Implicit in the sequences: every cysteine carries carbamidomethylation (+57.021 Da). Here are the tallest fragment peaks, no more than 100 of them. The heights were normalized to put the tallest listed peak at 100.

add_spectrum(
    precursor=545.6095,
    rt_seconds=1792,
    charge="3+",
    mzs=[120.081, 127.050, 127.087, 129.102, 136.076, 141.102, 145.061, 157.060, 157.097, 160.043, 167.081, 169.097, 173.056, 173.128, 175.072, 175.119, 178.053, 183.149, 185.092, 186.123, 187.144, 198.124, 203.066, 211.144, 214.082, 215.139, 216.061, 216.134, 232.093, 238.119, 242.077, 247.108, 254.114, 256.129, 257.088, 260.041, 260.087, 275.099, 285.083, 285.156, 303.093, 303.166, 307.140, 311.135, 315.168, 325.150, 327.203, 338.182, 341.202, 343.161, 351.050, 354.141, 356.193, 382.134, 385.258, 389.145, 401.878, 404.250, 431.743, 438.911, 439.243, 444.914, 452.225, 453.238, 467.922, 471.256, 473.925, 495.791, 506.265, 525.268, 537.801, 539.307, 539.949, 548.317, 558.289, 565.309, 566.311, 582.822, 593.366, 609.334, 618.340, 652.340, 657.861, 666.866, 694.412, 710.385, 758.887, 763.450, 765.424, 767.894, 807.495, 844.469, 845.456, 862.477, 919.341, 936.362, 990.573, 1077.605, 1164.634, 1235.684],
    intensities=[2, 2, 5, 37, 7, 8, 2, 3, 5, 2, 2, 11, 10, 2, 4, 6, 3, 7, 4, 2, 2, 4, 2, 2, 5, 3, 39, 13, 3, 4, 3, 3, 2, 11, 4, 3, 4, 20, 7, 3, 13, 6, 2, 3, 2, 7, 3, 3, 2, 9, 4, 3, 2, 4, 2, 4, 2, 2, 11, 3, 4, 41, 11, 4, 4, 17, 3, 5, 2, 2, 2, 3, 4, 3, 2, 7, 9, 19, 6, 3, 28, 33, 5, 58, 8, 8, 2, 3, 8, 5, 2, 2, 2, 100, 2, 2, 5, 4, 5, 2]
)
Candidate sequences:
- [Carbamyl]-GDSPASSKPISINYR (85%)
Modified residues: carbamylation on the N-terminus; Calculated monoisotopic mass: 1633.8060 Da; Precursor error: +0.4 ppm; Matched intensity: 75%; Taxon: Homo sapiens; Order not shown by the fragments: none
Ion assignments: {"Y immonium": 136.076, "internal PA-CO": 141.102, "internal SS-H2O": 157.060, "internal SP-CO": 157.097, "internal SP-H2O": 167.081, "internal PA": 169.097, "internal SS": 175.072, "y1": 175.119, "internal PI-CO": 183.149, "internal SP": 185.092, "internal SK-H2O": 198.124, "internal DS": 203.066, "internal PI": 211.144, "b2": 216.061, "internal SK": 216.134, "internal SPA-H2O": 238.119, "internal SPA": 256.129, "a3": 275.099, "b3-H2O": 285.083, "internal SSK-H2O": 285.156, "b3": 303.093, "internal SSK": 303.166, "internal SIN": 315.168, "y2": 338.182, "internal SPAS": 343.161, "b4-H2O": 382.134, "y7 2+": 431.743, "y12 3+": 444.914, "y3": 452.225, "internal PASSK": 471.256, "y13 3+": 473.925, "y8 2+": 495.791, "y9 2+": 539.307, "y4": 565.309, "y10 2+": 582.822, "y11-H2O 2+": 609.334, "y11 2+": 618.340, "y5": 652.340, "y12-H2O 2+": 657.861, "y12 2+": 666.866, "y13 2+": 710.385, "y14-H2O 2+": 758.887, "y6": 765.424, "y14 2+": 767.894, "y7-H2O": 844.469, "y7-NH3": 845.456, "y7": 862.477, "y8": 990.573, "y9": 1077.605, "y10": 1164.634, "y11": 1235.684}

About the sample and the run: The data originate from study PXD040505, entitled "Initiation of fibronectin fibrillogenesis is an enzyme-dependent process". Material from Homo sapiens was analysed. Protease: trypsin. Fragmentation used: HCD.